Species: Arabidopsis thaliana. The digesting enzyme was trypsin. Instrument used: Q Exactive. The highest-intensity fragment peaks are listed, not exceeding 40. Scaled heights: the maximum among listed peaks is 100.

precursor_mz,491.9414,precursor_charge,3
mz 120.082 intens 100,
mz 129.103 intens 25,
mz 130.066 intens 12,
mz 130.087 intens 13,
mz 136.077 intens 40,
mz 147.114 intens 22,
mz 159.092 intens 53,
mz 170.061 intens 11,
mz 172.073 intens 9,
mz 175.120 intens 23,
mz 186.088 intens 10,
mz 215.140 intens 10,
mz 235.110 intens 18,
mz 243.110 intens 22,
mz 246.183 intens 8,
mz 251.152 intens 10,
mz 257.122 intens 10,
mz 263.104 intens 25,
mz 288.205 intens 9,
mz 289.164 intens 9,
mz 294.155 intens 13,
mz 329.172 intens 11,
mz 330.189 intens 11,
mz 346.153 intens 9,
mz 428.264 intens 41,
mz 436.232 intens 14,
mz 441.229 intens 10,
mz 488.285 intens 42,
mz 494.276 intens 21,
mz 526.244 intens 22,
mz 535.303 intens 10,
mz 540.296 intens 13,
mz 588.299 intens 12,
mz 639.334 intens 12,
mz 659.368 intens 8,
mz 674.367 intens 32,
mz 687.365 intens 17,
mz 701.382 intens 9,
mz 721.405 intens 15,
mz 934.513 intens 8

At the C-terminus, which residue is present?
That is lysine (K).

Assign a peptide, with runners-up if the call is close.
VGVHFFLWGNAVK
Chance of being right: 99%

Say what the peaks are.
120.082 → imm F
129.103 → a(2)
130.087 → y(1)-NH3
147.114 → y(1)
159.092 → imm W
172.073 → internal-GN
186.088 → internal-NA
243.110 → internal-GNA
246.183 → y(2)
329.172 → y(6)-NH3++
441.229 → internal-GVHF
488.285 → y(5)
540.296 → b(5)
659.368 → y(11)++
674.367 → y(6)
687.365 → b(6)
934.513 → y(8)

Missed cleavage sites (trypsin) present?
It has none.

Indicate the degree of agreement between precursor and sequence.
Compared with the calculated m/z (491.9382), the error amounts to +6.4 ppm.